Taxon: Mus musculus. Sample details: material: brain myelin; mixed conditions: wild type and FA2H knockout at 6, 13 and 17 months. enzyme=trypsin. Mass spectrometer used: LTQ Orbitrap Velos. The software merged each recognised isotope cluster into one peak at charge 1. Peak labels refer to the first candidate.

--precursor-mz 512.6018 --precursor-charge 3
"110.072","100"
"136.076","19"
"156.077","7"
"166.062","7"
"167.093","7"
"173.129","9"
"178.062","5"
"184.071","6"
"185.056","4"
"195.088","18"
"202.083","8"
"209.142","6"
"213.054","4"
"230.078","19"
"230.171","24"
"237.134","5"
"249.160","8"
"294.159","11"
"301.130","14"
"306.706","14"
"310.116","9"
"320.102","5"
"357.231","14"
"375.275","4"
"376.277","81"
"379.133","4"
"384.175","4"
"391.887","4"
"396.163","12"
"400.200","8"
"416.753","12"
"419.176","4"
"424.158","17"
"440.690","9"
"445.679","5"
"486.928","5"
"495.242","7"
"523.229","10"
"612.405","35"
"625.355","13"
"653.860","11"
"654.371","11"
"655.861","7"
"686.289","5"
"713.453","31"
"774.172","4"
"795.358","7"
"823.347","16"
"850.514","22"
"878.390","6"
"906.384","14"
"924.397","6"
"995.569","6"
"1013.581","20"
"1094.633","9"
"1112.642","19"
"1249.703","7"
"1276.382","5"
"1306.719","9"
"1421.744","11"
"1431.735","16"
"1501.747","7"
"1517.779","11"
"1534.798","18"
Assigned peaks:
110.072	imm(H)
376.277	y(1)
612.405	y(3)
713.453	y(4)
230.171	whole tag
850.514	y(5)
1013.581	y(6)
136.076	imm(Y)
230.078	b(2)
1112.642	y(7)
195.088	int GH
424.158	b(4)
823.347	b(7)
301.130	int YH
357.231	y(4)^2+
906.384	b(8)-H2O
306.706	y(3)^2+
625.355	y(8)^2+
396.163	a(4)
416.753	y(5)-H2O^2+
1421.744	y(10)
294.159	int GHV
653.860	y(9)^2+
523.229	b(5)
1094.633	y(7)-H2O
310.116	int DGH
1306.719	y(9)
202.083	a(2)
400.200	int HVY
167.093	int GH-CO
1249.703	y(8)
795.358	a(7)
209.142	int HV-CO
924.397	b(8)
995.569	y(6)-H2O
237.134	int HV
686.289	b(6)
213.054	b(2)-NH3
Potential peptides:
1. NDGHVYHTVHK[TMT6plex] - 0.99
Molecular formula: C65[13C]4H103N20[15N]O19
Monoisotopic mass: 1534.7844 Da
Precursor mass error: -0.5 ppm
Bonds covered: 9 of 10
Protein: Sodium-dependent phosphate transporter 2 (Slc20a2, Q80UP8)
Position in protein: 339-349
Observed mass: 1534.784 Da
Order not shown by the fragments: V9-H10